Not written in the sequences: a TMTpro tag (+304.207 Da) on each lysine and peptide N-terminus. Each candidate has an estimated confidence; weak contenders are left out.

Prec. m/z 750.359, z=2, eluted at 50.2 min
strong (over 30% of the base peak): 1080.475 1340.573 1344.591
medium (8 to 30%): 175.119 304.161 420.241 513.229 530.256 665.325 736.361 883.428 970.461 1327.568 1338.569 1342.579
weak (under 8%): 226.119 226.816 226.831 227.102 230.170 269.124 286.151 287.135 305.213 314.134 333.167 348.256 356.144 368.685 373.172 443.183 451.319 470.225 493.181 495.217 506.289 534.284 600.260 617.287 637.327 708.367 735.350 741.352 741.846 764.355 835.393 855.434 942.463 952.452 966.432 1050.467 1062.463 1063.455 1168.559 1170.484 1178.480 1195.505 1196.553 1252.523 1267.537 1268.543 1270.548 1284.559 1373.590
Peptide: DNMAFSPEER
Match confidence: high
Runners-up: none in contention
PTMs: only the fixed ones
Calculated monoisotopic mass: 1498.7047 Da
Bonds covered: 8 of 9
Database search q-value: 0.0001
Observed mass: 1498.703 Da
Residues whose order the peaks leave open: P7-E8
Fragment matches: y1 175.119 | int. PE 227.102 | y2-H2O 286.151 | y2-NH3 287.135 | y2 304.161 | cleaved tag 305.213 | int. SPE 314.134 | int. PEE 356.144 | b1 420.241 | a2 506.289 | y4-NH3 513.229 | y4 530.256 | b2 534.284 | y5-NH3 600.260 | y5 617.287 | a3 637.327 | b3 665.325 | a4 708.367 | b4 736.361 | precursor-H2O++ 741.352 | precursor-NH3++ 741.846 | y6 764.355 | y7 835.393 | a5 855.434 | b5 883.428 | a6 942.463 | b6-H2O 952.452 | y8 966.432 | b6 970.461 | y9-H2O 1062.463 | y9-NH3 1063.455 | y9 1080.475 | a8 1168.559 | b8 1196.553

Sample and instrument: Cleaved with trypsin. Instrument for these spectra: Orbitrap Fusion Lumos.